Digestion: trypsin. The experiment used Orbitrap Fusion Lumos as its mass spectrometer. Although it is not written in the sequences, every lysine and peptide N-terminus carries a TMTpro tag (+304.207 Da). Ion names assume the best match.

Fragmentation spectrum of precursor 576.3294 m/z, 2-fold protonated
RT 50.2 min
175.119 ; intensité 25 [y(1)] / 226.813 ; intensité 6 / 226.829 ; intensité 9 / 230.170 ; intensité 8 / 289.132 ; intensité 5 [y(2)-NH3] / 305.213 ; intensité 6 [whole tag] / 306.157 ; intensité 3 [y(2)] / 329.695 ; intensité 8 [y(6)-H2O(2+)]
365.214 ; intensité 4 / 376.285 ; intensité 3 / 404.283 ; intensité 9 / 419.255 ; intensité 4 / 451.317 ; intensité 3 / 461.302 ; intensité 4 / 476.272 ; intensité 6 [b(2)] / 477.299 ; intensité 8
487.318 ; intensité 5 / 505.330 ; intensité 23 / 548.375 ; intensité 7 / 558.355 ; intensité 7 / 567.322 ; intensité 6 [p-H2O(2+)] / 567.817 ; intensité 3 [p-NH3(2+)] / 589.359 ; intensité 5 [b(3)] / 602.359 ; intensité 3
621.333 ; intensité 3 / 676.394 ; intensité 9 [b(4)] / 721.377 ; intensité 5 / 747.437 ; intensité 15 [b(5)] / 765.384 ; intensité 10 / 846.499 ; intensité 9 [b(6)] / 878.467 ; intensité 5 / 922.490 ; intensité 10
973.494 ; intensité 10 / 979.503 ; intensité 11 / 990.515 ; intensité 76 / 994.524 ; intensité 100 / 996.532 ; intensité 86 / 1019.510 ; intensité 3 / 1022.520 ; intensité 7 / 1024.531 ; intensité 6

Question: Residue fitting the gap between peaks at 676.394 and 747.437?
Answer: Gap of 71.043 observed, consistent with residue mass 71.037 for alanine (A).

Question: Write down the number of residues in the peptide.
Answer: 8 residues.

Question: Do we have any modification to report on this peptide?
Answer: Nope.

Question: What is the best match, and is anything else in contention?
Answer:
#1 GNISAVMR | 0.99
Likely interfering peptide: NMAGSLVR (2+, m/z 576.33): y(6) 602.36, b(3) 621.33, b(5) 765.38, b(6) 878.47